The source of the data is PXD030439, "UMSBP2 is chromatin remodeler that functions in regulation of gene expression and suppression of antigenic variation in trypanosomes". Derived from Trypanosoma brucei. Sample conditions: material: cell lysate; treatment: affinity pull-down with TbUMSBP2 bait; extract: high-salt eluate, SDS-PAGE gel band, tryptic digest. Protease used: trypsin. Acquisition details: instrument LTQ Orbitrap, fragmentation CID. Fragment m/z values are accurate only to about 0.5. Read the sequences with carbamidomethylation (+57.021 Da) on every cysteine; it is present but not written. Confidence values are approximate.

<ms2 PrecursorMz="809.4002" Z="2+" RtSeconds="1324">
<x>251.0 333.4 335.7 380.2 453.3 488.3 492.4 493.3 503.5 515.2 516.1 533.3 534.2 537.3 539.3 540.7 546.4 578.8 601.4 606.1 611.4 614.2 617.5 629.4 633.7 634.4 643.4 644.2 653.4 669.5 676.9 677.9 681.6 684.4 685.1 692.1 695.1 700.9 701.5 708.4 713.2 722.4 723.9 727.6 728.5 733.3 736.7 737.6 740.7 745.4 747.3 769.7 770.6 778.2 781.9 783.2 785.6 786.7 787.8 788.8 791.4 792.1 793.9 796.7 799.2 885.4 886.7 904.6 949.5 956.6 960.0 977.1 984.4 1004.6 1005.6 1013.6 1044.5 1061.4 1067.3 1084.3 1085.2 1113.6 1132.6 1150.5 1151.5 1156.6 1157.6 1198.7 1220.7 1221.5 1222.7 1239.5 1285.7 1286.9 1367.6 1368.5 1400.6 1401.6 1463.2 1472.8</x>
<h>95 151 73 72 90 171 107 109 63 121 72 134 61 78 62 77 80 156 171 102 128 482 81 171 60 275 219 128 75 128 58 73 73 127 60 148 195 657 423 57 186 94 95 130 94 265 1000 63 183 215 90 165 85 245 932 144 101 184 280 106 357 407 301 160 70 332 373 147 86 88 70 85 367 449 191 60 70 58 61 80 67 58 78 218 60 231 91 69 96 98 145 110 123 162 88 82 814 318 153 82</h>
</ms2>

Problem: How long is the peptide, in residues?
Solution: 14 residues in total.

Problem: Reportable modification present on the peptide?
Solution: No modifications to list.

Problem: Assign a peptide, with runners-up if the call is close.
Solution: HLFTDRDVTAEDAK
Conf.: 99%

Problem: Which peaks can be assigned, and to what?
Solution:
| m/z | ion |
|---|---|
| 333.4 | y3 |
| 533.3 | y5 |
| 634.4 | y6 |
| 733.3 | y7 |
| 1004.6 | y9 |
| 1220.7 | y11 |
| 1367.6 | y12 |
| 684.4 | y12²⁺ |
| 251.0 | b2 |
| 614.2 | b5 |
| 885.4 | b7 |
| 984.4 | b8 |
| 1156.6 | b10 |
| 1285.7 | b11 |
| 1400.6 | b12 |
| 700.9 | b12²⁺ |
| 736.7 | b13²⁺ |
| 515.2 | y5-H2O |
| 380.2 | b3-H2O |
| 1067.3 | b9-H2O |
| 534.2 | y5+i |
| 1005.6 | y9+i |
| 1157.6 | b10+i |
| 1368.5 | y12+i |
| 1401.6 | b12+i |

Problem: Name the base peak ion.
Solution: Assignment for m/z 736.7: b13²⁺, i.e. the first 13 residues (HLFTDRDVTAEDA), charge 2+.

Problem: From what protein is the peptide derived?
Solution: Eukaryotic translation initiation factor 3 subunit L (Tb10.70.2570, Q38BD7), residues 88 to 101.